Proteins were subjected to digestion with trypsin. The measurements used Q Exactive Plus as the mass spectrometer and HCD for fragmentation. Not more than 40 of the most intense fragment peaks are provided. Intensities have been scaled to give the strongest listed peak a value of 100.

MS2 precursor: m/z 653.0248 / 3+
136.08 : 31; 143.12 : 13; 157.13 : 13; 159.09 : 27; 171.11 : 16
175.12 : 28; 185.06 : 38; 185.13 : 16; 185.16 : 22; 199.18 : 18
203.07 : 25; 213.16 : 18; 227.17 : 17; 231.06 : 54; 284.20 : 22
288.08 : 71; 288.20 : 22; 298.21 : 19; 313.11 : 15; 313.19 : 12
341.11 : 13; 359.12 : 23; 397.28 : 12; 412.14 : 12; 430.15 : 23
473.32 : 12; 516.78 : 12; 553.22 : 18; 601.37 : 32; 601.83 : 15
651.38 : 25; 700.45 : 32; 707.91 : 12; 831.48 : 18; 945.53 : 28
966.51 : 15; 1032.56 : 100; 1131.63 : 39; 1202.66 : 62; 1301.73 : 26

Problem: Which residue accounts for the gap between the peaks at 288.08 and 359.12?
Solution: They sit 71.04 apart, and that matches alanine (A) (residue mass 71.04).

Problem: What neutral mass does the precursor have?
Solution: M = (m/z − 1.00728) × 3 = 1956.053 Da.

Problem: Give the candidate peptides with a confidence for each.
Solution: DDGAAILVAVSNMVQK[+57.0215]IR, probability 0.90

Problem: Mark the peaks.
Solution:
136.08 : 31 ?; 143.12 : 13 int VA-CO; 157.13 : 13 int AI-CO; 159.09 : 27 ?; 171.11 : 16 int VA
175.12 : 28 y1; 185.06 : 38 ?; 185.13 : 16 int AI; 185.16 : 22 int LV-CO; 199.18 : 18 int IL-CO
203.07 : 25 a2; 213.16 : 18 int LV; 227.17 : 17 int IL; 231.06 : 54 b2; 284.20 : 22 int LVA
288.08 : 71 b3; 288.20 : 22 y2; 298.21 : 19 int AIL; 313.11 : 15 ?; 313.19 : 12 int GAAI
341.11 : 13 b4-H2O; 359.12 : 23 b4; 397.28 : 12 int AILV; 412.14 : 12 b5-H2O; 430.15 : 23 b5
473.32 : 12 y3; 516.78 : 12 y8 2+; 553.22 : 18 ?; 601.37 : 32 y4; 601.83 : 15 y10 2+
651.38 : 25 ?; 700.45 : 32 y5; 707.91 : 12 y12 2+; 831.48 : 18 y6; 945.53 : 28 y7
966.51 : 15 ?; 1032.56 : 100 y8; 1131.63 : 39 y9; 1202.66 : 62 y10; 1301.73 : 26 y11

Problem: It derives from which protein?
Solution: NADH-ubiquinone oxidoreductase 75 kDa subunit, mitochondrial (Ndufs1, Q91VD9), residues 484 to 501.

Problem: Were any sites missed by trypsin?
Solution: Zero.